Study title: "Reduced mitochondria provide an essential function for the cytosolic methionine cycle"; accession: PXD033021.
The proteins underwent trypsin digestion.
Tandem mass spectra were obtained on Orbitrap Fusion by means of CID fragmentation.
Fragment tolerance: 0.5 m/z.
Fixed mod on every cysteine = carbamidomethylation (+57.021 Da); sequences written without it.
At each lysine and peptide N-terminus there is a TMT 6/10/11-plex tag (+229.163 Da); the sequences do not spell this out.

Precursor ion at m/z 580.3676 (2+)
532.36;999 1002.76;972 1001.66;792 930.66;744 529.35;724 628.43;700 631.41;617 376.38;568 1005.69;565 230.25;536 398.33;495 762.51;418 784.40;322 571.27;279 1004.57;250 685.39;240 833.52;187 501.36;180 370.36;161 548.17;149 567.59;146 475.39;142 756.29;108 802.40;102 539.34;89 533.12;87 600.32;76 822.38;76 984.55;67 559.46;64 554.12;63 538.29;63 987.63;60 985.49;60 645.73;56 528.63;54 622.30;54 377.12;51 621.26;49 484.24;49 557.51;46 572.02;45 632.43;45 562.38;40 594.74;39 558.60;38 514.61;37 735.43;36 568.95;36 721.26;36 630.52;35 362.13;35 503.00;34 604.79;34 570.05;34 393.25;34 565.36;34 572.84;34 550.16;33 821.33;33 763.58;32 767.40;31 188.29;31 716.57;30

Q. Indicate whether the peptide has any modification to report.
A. None to report.

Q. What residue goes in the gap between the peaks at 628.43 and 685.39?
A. The interval measures 56.96 and matches glycine (G), residue mass 57.02.

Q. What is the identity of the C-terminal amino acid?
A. K, that is, lysine.

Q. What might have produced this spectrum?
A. PAMVGVK (99%)

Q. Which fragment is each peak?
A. 370.36 [a_2] | 376.38 [y_1] | 398.33 [b_2] | 475.39 [y_2] | 501.36 [a_3] | 529.35 [b_3] | 532.36 [y_3] | 571.27 [precursor-H2O++] | 628.43 [b_4] | 631.41 [y_4] | 632.43 [y_4 isotope] | 685.39 [b_5] | 762.51 [y_5] | 763.58 [y_5 isotope] | 784.40 [b_6] | 833.52 [y_6]

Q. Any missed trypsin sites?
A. Missed cleavages: none.

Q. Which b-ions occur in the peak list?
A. b2, b3, b4, b5 and b6.

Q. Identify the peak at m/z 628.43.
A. The m/z 628.43 peak is b_4, meaning the first 4 residues (PAMV), charge 1+.